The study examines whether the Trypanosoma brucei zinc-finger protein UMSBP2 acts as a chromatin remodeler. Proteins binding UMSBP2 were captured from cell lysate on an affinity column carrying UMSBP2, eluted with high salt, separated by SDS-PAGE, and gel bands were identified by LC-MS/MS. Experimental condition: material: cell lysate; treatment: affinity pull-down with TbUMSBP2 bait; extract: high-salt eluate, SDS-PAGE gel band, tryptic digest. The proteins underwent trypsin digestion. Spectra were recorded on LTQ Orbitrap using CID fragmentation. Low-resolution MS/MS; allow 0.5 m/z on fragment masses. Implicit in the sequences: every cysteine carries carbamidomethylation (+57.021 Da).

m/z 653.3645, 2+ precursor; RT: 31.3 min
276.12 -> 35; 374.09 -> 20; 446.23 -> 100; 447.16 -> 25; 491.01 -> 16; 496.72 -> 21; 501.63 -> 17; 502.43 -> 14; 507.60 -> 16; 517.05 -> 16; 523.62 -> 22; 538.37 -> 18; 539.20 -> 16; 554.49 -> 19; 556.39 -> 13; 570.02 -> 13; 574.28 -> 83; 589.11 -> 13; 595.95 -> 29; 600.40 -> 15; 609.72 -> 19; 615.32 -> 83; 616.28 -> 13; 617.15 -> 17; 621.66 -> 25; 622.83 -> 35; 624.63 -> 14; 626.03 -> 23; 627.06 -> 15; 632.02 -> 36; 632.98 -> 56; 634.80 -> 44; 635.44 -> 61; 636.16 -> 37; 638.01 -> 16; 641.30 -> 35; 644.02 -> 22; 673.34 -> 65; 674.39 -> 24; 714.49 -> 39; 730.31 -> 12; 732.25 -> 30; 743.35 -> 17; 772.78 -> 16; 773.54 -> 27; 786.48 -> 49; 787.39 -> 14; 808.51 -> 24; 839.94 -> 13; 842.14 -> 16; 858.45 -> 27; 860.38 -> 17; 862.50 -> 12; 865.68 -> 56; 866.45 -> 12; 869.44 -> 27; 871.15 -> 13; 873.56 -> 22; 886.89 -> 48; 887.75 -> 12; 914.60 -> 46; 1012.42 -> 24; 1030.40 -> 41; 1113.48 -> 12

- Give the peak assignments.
  276.12	y2 +TR
446.23	y4 +GL
574.28	y5 +Q
673.34	y6 +V
786.48	y7 +I
914.60	y8 +Q
732.25	b6
860.38	b7 +Q
1030.40	b9 +GL
374.09	b3-H2O
1012.42	b9-H2O
1113.48	b10-H2O
447.16	y4 iso1
674.39	y6 iso1
787.39	y7 iso1

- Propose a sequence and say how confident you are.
  EYVQIVQGLTR
How sure: 99%
Close rivals: nothing close

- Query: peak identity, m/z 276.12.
  Peak at m/z 276.12, assigned y2: the last 2 residues (TR), charge 1+.